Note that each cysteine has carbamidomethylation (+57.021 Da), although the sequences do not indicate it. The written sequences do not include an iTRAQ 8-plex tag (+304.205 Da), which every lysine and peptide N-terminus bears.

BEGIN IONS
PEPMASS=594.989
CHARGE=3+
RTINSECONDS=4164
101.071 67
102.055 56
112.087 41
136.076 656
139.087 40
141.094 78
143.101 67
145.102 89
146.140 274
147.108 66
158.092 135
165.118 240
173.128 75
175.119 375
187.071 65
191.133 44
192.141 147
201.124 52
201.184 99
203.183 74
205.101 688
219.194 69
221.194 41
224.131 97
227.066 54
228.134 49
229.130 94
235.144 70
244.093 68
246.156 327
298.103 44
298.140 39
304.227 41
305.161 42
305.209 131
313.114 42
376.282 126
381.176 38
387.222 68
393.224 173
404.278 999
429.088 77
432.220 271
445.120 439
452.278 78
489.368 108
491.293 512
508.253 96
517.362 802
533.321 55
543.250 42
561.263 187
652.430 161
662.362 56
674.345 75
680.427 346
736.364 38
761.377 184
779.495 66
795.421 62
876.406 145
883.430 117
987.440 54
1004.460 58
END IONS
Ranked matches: {"VLYVQDSLEGEAR": "99%"}
Mods: only the fixed ones
Molecular formula: C71[13C]7H127N20[15N]O26
Calculated mass: 1781.9466 Da
Explained intensity: 58%
Bond coverage: 11 of 12
Protein match: Prolyl endopeptidase (Prep, O70196)
Neutral mass: 1781.945 Da
Residues the ladder does not order: G10-E11
Ions assigned: 404.278 is b1, 517.362 is b2, 136.076 is imm Y, 175.119 is y1, 680.427 is b3, 246.156 is y2, 432.220 is y4, 561.263 is y5, 761.377 is y7, 652.430 is a3, 876.406 is y8, 158.092 is y1-NH3, 305.209 is intact tag, 376.282 is a1, 489.368 is a2, 229.130 is y2-NH3, 674.345 is y6, 173.128 is internal SL-CO, 244.093 is internal QD, 101.071 is imm Q, 779.495 is b4, 187.071 is internal EG, 1004.460 is y9, 102.055 is imm E, 987.440 is y9-NH3, 201.124 is internal SL, 228.134 is internal VQ, 543.250 is y5-H2O, 112.087 is imm R-NH3
Probable co-eluting peptide: FLDDAFR, 2+, precursor 594.32. Ions: 393.224 is y3, 508.253 is y4, 736.364 is y6, 795.421 is b4

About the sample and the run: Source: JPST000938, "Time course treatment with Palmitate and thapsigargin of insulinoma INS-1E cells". organism=Rattus rattus. Sample details: material: INS-1E insulinoma cells; strain: INS-1E. Cleavage enzyme: trypsin. Fragmentation by HCD; spectra measured on LTQ Orbitrap Velos.